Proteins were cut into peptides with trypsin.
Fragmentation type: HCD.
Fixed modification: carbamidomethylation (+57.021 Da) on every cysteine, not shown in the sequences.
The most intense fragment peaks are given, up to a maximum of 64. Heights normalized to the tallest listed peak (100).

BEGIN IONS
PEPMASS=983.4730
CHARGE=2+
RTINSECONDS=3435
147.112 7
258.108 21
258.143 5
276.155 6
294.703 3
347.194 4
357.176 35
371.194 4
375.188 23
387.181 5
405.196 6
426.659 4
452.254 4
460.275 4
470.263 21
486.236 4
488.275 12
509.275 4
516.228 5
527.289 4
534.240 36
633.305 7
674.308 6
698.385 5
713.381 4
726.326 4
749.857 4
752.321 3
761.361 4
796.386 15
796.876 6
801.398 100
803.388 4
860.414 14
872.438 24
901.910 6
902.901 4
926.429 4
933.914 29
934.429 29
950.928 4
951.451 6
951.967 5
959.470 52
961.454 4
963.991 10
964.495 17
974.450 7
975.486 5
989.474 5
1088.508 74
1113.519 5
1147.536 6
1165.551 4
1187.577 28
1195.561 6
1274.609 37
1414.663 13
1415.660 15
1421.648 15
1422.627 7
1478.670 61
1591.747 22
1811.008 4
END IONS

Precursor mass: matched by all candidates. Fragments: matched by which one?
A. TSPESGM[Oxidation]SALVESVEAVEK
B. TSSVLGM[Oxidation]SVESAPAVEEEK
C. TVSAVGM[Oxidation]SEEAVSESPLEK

B (TSSVLGM[Oxidation]SVESAPAVEEEK). Tally of matched b and y ions: 3 for A, 18 for B and 3 for C.

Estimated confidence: confident, 99%
Fragment assignments: {"y1": 147.112, "b3-H2O": 258.108, "y2-H2O": 258.143, "y2": 276.155, "a4": 347.194, "b4-H2O": 357.176, "b4": 375.188, "y3-H2O": 387.181, "y3": 405.196, "a5": 460.275, "b5-H2O": 470.263, "b5": 488.275, "y4-H2O": 516.228, "b6-H2O": 527.289, "y4": 534.240, "y5": 633.305, "b7-H2O": 674.308, "y15^2": 796.386, "y7": 801.398, "b9-H2O": 860.414, "y8": 872.438, "y9": 959.470, "parent-H2O^2": 974.450, "b10-H2O": 989.474, "y10": 1088.508, "b12-H2O": 1147.536, "b12": 1165.551, "y11": 1187.577, "y12": 1274.609, "y14-CH4SO": 1414.663, "y14-CH4SO M+1": 1415.660, "y13": 1421.648, "y14": 1478.670, "y15": 1591.747}